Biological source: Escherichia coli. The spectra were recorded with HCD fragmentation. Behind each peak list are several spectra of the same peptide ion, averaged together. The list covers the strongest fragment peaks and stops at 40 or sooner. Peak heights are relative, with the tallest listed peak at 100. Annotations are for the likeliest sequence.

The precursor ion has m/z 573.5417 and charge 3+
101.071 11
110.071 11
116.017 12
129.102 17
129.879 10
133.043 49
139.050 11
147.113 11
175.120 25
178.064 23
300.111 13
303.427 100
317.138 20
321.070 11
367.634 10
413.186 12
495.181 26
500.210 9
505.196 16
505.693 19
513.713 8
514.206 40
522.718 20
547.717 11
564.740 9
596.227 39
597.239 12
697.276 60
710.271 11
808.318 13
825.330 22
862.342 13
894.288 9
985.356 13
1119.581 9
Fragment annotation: y1 +R 175.12; y3 +C[Carbamidomethyl]C[Carbamidomethyl] 495.18; y4 +T 596.23; y5 +T 697.28; y6 +Q 825.33; y7 +C[Carbamidomethyl] 985.36; b2 +C[Carbamidomethyl]R 317.14; b5²⁺ +PC[Carbamidomethyl]C[Carbamidomethyl] 367.63; b6 +C[Carbamidomethyl] 894.29; y6-NH3 808.32; b2-NH3 300.11; a1 133.04; internal-C[Carbamidomethyl]C[Carbamidomethyl] 321.07; imm Q 101.07; y4+i 597.24
Leading candidate: C[Carbamidomethyl]RPC[Carbamidomethyl]C[Carbamidomethyl]C[Carbamidomethyl]QTTC[Carbamidomethyl]C[Carbamidomethyl]R
Certainty: 99%
Chemical formula: C60H103N25O22S6 | Explained intensity: 47% | Bonds covered: 7 of 11